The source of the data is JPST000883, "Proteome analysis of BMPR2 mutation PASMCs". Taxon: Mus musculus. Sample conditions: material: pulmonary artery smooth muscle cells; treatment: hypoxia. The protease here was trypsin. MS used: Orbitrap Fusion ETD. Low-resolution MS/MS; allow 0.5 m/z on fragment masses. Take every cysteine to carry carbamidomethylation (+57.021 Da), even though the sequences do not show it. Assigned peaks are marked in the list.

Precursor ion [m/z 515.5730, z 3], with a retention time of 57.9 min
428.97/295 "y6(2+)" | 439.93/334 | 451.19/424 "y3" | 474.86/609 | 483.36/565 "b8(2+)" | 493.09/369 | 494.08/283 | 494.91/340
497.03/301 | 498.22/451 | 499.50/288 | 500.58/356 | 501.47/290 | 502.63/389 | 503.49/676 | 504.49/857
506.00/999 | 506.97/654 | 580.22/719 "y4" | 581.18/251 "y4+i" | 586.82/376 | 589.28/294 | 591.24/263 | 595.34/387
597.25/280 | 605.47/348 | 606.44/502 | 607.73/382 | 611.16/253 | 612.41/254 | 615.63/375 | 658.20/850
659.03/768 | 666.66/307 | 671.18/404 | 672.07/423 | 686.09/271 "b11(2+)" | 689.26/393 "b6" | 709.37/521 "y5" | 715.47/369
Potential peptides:
1) MLSNENFEEYLR: 90%
Molecular formula: C67H101N17O23S; Monoisotopic mass: 1543.6977 Da; Backbone bonds with an ion: 5 of 11; From protein: Retinol-binding protein 1 (Rbp1, Q00915); Protein positions: 11-22; Measured neutral mass: 1543.697 Da; Residues whose order the peaks leave open: M1-N6, Y10-L11